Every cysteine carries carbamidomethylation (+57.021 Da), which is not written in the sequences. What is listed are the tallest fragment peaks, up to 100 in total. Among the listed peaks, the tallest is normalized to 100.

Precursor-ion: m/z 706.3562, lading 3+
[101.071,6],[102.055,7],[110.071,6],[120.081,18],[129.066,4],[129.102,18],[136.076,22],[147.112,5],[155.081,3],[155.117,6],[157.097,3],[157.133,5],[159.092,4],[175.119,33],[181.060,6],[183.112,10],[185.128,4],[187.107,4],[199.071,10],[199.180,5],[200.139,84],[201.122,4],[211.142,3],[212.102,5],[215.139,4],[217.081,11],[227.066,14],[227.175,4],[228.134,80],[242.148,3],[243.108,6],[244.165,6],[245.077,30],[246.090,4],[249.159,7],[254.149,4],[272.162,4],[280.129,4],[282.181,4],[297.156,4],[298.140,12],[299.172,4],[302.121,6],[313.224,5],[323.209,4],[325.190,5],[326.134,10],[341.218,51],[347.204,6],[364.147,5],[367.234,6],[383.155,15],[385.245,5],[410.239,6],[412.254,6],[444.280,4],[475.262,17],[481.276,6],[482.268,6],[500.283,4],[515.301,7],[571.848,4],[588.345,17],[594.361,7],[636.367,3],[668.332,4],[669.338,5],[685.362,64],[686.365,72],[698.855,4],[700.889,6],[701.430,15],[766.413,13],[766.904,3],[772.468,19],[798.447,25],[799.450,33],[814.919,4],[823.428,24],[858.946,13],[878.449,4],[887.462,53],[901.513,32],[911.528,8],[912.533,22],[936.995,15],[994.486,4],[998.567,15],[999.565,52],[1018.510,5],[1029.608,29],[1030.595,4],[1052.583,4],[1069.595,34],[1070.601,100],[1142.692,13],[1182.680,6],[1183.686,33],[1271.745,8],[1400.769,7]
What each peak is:
immonium Q 101.071
a1 102.055
y1 175.119
a2 217.081
b2-18 227.066
internal GAN 243.108
b2 245.077
b3-18 326.134
y3 347.204
b4-18 383.155
y4 475.262
y9^2 515.301
y10^2 571.848
y5 588.345
y11^2 636.367
y12^2 700.889
y6 701.430
y13^2 766.413
y7 772.468
y14-17^2 814.919
y14^2 823.428
y15^2 858.946
y16-18^2 878.449
y16^2 887.462
y8 901.513
y17^2 936.995
y9 1029.608
y10 1142.692
y11 1271.745
y12 1400.769
Likeliest peptide: EDVGANMEEIKEALIQATR
How sure: 99%
Molecular formula: C88H149N25O33S
Precursor mass error: -0.1 ppm
Explained intensity: 31%
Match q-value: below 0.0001
Precursor neutral mass: 2116.047 Da
Apparently also in the isolation window: NLIASLIPNIADR/2 at m/z 705.41, with b2 228.134, b3 341.218, b4 412.254, y6 685.362, y7 798.447, y8 911.528, y9 998.567, y10 1069.595, y11 1182.680

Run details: Sample origin: Mus musculus. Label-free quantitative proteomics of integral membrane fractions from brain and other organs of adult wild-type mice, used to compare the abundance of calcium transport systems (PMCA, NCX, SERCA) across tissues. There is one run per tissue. Experimental condition: genotype: wild type; material: intestine; extract: integral membrane fraction (carbonate-extracted); time: adult. The peptides result from digestion with trypsin.